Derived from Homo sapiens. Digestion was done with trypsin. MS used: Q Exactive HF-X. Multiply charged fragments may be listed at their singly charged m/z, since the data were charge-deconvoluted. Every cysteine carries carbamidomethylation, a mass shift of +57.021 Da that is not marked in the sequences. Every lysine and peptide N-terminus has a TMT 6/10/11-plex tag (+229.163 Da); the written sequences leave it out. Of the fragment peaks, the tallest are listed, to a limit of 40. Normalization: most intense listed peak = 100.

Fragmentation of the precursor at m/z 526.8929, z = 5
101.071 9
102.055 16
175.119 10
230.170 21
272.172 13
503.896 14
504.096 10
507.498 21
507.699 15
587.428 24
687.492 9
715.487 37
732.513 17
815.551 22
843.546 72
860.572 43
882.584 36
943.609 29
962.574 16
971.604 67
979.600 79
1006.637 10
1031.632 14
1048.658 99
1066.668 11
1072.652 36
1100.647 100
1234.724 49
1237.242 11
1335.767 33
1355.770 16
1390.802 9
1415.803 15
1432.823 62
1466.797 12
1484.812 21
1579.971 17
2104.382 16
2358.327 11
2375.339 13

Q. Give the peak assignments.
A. imm(Q) = 101.071, imm(E) = 102.055, y1 = 175.119, tag ion = 230.170, y2 = 272.172, b1 = 587.428, a2 = 687.492, b2 = 715.487, a3 = 815.551, b3 = 843.546, y5 = 882.584, a4 = 943.609, b4 = 971.604, y7-H3PO4 = 1048.658, a5 = 1072.652, b5 = 1100.647, y9-H3PO4 = 1234.724, y10-H3PO4 = 1335.767, b8 = 1355.770, y11-H3PO4 = 1432.823, b9-H2O = 1466.797, b9 = 1484.812

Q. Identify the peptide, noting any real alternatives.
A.
  KQQQEPTGEPS(ph)PKRPR (0.99)

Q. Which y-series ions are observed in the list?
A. y1, y2 and y5.

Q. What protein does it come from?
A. High mobility group protein HMGI-C (HMGA2, P52926), residues 34 to 49.

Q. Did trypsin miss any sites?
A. After K1 and K13; 2 in total.